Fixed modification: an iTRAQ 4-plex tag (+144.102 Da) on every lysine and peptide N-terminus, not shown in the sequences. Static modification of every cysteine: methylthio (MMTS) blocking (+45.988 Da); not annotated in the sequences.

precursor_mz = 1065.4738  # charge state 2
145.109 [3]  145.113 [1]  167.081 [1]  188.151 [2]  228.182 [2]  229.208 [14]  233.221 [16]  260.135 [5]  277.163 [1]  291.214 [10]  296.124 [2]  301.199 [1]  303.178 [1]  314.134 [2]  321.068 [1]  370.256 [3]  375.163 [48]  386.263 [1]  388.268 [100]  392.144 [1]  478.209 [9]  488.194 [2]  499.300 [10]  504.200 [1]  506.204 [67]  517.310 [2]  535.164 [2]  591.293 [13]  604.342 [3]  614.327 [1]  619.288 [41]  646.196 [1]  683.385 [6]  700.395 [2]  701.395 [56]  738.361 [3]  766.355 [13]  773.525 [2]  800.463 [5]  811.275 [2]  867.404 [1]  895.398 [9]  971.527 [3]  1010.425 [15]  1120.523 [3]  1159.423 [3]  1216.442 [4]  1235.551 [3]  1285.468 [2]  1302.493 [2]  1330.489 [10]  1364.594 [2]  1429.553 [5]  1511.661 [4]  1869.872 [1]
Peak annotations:
mz,ion
145.109,whole tag
260.135,b1
291.214,y1
296.124,internal PSE-H2O
314.134,internal PSE
321.068,internal CGN
370.256,y2-H2O
375.163,b2
388.268,y2
392.144,internal FED
478.209,a3
488.194,b3-H2O
499.300,y3-H2O
506.204,b3
517.310,y3
591.293,a4
604.342,y4
619.288,b4
683.385,y5-H2O
701.395,y5
738.361,a5
766.355,b5
800.463,y6
867.404,a6
895.398,b6
971.527,y8
1010.425,b7
1120.523,y9
1159.423,b8
1216.442,b9
1235.551,y10
1302.493,a10
1330.489,b10
1364.594,y11
1429.553,b11
1511.661,y12
Likeliest peptide: DDMIFEDCGNVPSEPK, 99%
PTMs: only the fixed ones
Error: -1.3 ppm
Explained intensity: 90%
Bonds covered: 15 of 15
Protein: Sodium/potassium-transporting ATPase subunit beta-1 (Atp1b1, P14094)
Position in protein: 119-134
Protein's organism: Mus musculus
Precursor neutral mass: 2128.933 Da

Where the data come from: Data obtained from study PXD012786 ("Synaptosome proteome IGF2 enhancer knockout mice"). Sample organism: Mus musculus. Sample conditions: strain: 129S1 background; material: striatal synaptosomes; itraq channels: wild type and Igf2 enhancer knockout striatum pools. The enzyme used for digestion was trypsin. Data were collected on Q Exactive.